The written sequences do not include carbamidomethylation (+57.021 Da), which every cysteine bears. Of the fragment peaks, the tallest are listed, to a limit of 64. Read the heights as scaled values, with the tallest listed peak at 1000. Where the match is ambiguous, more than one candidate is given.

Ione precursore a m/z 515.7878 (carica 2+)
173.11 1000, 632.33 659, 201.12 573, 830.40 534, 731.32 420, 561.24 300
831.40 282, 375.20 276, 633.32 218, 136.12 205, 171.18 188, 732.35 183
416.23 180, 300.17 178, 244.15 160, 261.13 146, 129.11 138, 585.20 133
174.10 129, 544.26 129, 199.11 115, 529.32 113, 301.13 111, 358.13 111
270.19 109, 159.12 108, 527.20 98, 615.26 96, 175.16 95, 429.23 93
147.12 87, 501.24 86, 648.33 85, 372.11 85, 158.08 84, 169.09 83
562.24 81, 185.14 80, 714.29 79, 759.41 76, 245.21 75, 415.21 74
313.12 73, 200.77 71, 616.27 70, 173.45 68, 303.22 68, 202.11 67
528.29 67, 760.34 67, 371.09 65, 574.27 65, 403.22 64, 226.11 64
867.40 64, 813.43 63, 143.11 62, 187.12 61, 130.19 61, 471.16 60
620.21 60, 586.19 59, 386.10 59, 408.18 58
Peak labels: {"y1 +K": 147.12, "y3 +GG": 261.13, "y4 +N": 375.20, "y5 +W": 561.24, "y6 +A": 632.33, "y7 +V": 731.32, "y8 +V": 830.40, "b2 +TV": 201.12, "b3 +V": 300.17, "y1-H2O": 129.11, "y2-NH3": 187.12, "y3-NH3": 244.15, "y4-NH3": 358.13, "y5-NH3": 544.26, "y6-NH3": 615.26, "y7-NH3": 714.29, "y8-NH3": 813.43, "b9-NH3": 867.40, "a2": 173.11, "imm(W)": 159.12, "y5 13C": 562.24, "y6 13C": 633.32, "y7 13C": 732.35, "y8 13C": 831.40}
Top candidate: TVVVAWNGGK (99%)
PTMs: none; Mass error: +0.3 ppm; Explained intensity: 63%; From protein: Lysozyme (Tery_4180, Q10X39); Position in protein: 100-109; Order not fixed by the main ion series: T1-V2

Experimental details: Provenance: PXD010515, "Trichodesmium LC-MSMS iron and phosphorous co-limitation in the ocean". Sample origin: Trichodesmium erythraeum IMS101. Conditions of this sample: strain: IMS101. Digestion was done with trypsin. Source instrument: Orbitrap Fusion. Fragment m/z values are accurate only to about 0.5.